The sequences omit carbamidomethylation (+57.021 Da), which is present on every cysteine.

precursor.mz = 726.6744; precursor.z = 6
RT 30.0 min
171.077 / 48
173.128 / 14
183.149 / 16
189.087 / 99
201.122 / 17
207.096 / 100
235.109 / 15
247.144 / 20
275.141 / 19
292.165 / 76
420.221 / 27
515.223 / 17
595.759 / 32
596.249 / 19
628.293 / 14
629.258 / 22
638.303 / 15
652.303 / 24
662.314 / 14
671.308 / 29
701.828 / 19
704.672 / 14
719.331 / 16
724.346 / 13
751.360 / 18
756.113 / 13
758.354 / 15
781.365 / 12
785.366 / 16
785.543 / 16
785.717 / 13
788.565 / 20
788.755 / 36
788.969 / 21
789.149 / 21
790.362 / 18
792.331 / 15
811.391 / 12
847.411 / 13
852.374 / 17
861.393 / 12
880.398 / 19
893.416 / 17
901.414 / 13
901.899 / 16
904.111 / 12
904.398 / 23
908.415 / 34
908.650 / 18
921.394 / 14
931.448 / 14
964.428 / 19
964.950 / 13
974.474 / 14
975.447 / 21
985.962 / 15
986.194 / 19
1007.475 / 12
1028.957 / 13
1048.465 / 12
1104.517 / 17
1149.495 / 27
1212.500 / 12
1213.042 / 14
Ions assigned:
  207.10 y2
  931.45 y8
  292.17 b2
  420.22 b3
  275.14 b4 2+
  852.37 b7
  595.76 b10 2+
  652.30 b11 2+
  701.83 b12 2+
  628.29 b16 3+
  671.31 b17 3+
  189.09 y2-H2O
  785.37 y7-NH3
  921.39 b8-H2O
  515.22 internal NEDR
Candidates, best first:
* YKQESSESHNIVITEHEVAQDDHLTQQYNEDRNPIST, probability 90%
Mods: none; Precursor mass error: +0.4 ppm; Explained intensity: 38%; Bond coverage: 11 of 36; Protein: Semenogelin-2 (SEMG2, Q02383); Position in protein: 546-582; Order not fixed by the main ion series: Y1-K2, S5-E7, S8-N10, I13-H16, V18-N29, E30-I35, S36-T37

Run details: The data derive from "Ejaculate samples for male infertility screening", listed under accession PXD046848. Sample source (organism): Homo sapiens. Sample conditions: material: seminal plasma; clinical group: healthy normozoospermic fertile. The proteins underwent trypsin digestion. MS/MS acquired on Q Exactive HF.